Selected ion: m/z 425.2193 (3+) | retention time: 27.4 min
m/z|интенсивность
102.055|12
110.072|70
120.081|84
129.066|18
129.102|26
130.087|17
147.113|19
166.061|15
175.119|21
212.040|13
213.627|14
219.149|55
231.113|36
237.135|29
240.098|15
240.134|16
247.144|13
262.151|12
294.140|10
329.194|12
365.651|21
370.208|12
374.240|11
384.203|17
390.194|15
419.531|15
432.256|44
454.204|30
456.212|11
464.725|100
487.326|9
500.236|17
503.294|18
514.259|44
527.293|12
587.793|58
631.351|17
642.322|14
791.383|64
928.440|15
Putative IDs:
* VFVHC[+57.0215]QAGISR 99%
Modified residues: carbamidomethylation on C5
Elemental formula: C55H88N18O15S
Precursor mass error: -2.9 ppm
From protein: Dual specificity protein phosphatase 1 (DUSP1, P28562)
Protein positions: 254-264
Measured neutral mass: 1272.636 Da
Residues the ladder does not order: G8-I9
Marked peaks: imm H 110.072, imm F 120.081, AG internal 129.066, y1 175.119, a2 219.149, VH internal 237.135, b2 247.144, y2 262.151, QAGI internal 370.208, FVH internal 384.203, y4 432.256, y8-NH3^2 456.212, y8^2 464.725, y5 503.294, y9^2 514.259, y10^2 587.793, y6 631.351, y7 791.383, y8 928.440

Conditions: The sample is from Homo sapiens. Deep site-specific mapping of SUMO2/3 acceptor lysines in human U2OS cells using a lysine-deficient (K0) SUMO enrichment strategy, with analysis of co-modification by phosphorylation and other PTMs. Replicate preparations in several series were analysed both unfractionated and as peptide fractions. The sample: strain: U2OS; material: cells; method: Q Exactive HF. Digestion was done with trypsin. Ions fragmented via HCD.